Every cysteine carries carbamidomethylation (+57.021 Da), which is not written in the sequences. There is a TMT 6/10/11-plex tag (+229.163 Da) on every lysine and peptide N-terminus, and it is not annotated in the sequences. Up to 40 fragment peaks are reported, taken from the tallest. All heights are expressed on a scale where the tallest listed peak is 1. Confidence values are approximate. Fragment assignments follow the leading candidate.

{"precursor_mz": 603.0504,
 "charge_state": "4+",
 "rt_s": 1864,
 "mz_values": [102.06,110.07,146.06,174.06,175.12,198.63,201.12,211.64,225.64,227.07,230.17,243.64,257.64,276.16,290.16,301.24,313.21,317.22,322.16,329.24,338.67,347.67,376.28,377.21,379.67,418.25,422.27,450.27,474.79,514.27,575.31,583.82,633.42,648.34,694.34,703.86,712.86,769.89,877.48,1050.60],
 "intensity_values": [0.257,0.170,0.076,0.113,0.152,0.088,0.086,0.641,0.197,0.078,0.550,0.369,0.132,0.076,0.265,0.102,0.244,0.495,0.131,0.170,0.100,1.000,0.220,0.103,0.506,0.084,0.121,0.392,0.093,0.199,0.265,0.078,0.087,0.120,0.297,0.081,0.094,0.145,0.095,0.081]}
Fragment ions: y1 +R 175.12, y3 +KT 633.42, y3 2+ 317.22, y5 2+ +SD 418.25, y6 2+ +I 474.79, y7 2+ +W[+31.9898] 583.82, y8 2+ +E 648.34, y9 2+ +E 712.86, y10 2+ +N 769.89, b1 +M[+15.9949] 377.21, b2 +H 514.27, b2 2+ 257.64, b3 2+ +E 322.16, b4 2+ +D 379.67, y7-NH3 2+ 575.31, y9-H2O 2+ 703.86, b2-CH4SO 450.27, b4-CH4SO 694.34, imm(E) 102.06, imm(H) 110.07, tag ion 230.17
Potential peptides:
1. M[+15.9949]HEDINEEW[+31.9898]ISDKTR - good, 90%
Molecular formula: C96[13C]8H163N25[15N]2O36S
Monoisotopic mass: 2408.1684 Da
Precursor error: +1.7 ppm
Matched intensity: 52%
Bond coverage: 12 of 14
Organism: Mus musculus
Measured neutral mass: 2408.172 Da
Stretches of unproven order: S11-D12, K13-T14

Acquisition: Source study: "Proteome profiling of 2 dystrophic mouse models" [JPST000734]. Species of origin: Mus musculus. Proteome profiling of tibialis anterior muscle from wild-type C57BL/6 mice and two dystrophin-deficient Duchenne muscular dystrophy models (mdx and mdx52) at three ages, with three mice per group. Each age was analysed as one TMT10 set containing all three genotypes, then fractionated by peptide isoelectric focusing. The sample: strain: C57BL/6 background; material: tibialis anterior muscle; health: mixed: healthy and Duchenne muscular dystrophy models; time: 16 weeks of age; multiplexed genotypes: wild type, mdx, mdx52 (3 mice each); fraction: IEF fraction 51. Digest: trypsin. Fragment spectra were generated by HCD and measured on Q Exactive.